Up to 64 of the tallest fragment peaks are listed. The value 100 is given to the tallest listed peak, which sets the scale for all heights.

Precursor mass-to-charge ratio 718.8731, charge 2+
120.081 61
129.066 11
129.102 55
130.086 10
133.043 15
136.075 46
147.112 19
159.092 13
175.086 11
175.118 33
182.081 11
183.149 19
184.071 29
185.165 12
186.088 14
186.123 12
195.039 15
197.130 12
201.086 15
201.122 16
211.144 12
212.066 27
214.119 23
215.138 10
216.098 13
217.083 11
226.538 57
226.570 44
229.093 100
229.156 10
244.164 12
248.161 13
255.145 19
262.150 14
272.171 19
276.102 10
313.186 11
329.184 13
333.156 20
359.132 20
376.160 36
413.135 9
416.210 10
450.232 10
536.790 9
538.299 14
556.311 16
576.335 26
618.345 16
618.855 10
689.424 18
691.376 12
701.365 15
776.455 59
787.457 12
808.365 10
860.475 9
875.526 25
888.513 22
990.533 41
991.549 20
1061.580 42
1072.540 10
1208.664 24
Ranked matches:
#1 NNFADVSISQITK: high, 99%
Bonds covered: 9 of 12
Protein: Transcriptional regulator (Ferpe_0635, H9UB71)
Measured neutral mass: 1435.732 Da
Ions assigned: 120.08 [immonium F], 129.10 [y1-H2O], 130.09 [y1-NH3], 147.11 [y1], 212.07 [b2-NH3], 229.09 [b2], 248.16 [y2], 329.18 [ISQ internal], 333.16 [NFA internal], 359.13 [b3-NH3], 376.16 [b3], 576.34 [y5], 689.42 [y6], 776.46 [y7], 875.53 [y8], 990.53 [y9], 1061.58 [y10], 1208.66 [y11]

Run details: Sample origin: Fervidobacterium pennivorans DSM 9078. The sample was digested using trypsin. The mass spectrometer used for acquisition was Orbitrap Exploris 480.